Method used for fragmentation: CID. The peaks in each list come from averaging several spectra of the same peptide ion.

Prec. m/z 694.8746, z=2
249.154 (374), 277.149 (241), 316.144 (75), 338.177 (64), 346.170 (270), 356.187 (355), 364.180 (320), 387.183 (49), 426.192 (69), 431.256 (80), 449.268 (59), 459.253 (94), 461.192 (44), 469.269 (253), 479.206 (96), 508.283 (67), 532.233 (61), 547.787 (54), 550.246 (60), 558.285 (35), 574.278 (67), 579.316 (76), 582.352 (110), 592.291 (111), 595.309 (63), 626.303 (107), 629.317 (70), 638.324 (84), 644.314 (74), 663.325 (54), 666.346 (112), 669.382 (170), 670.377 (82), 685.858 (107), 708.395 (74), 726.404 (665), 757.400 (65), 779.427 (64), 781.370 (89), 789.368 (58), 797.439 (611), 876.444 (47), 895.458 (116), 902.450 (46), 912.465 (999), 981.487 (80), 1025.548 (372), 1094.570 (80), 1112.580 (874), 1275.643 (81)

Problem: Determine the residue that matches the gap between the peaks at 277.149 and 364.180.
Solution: Spacing 87.031 -> serine (S), residue mass 87.032.

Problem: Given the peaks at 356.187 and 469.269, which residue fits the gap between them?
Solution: The gap equals 113.082 and corresponds to leucine or isoleucine (L/I), which has a residue mass of 113.084.

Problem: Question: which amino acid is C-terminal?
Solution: L/I = leucine or isoleucine.

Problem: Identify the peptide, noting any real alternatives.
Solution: LYSLDAGSIIHSL (confident, 99%)

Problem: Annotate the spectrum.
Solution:
356.187: y3
469.269: y4
582.352: y5
669.382: y6
726.404: y7
797.439: y8
912.465: y9
1025.548: y10
1112.580: y11
1275.643: y12
638.324: y12(2+)
277.149: b2
364.180: b3
592.291: b5
663.325: b6
629.317: b12(2+)
338.177: y3-18
708.395: y7-18
779.427: y8-18
1094.570: y11-18
547.787: y11-18(2+)
346.170: b3-18
459.253: b4-18
574.278: b5-18
789.368: b8-18
902.450: b9-18
249.154: a2
685.858: precursor-18(2+)
316.144: int(SLD)
387.183: int(SLDA)
479.206: int(YSLD)
670.377: y6 iso1